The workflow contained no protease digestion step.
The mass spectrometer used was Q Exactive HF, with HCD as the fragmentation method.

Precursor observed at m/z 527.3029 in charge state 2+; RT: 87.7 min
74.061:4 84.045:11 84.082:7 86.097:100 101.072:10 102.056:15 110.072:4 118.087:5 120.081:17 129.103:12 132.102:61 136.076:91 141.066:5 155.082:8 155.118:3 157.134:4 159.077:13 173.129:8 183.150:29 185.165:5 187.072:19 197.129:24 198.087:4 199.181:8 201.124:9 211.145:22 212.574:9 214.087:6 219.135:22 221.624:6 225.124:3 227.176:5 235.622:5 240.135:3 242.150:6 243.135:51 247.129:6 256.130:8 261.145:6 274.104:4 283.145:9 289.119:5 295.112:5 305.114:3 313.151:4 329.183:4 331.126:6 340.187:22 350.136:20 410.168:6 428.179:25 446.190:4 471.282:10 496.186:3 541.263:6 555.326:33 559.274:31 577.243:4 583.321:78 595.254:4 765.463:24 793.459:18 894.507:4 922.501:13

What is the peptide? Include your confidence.
RESPIPIEI (almost certain, 98%)

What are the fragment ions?
imm E-H2O (84.045); imm L/I (86.097); imm E (102.056); y1 (132.102); b4++ (235.622); y2-H2O (243.135); y2 (261.145); int. PIE (340.187); y4 (471.282); a5 (555.326); b5 (583.321); a7 (765.463); b7 (793.459); a8 (894.507); b8 (922.501)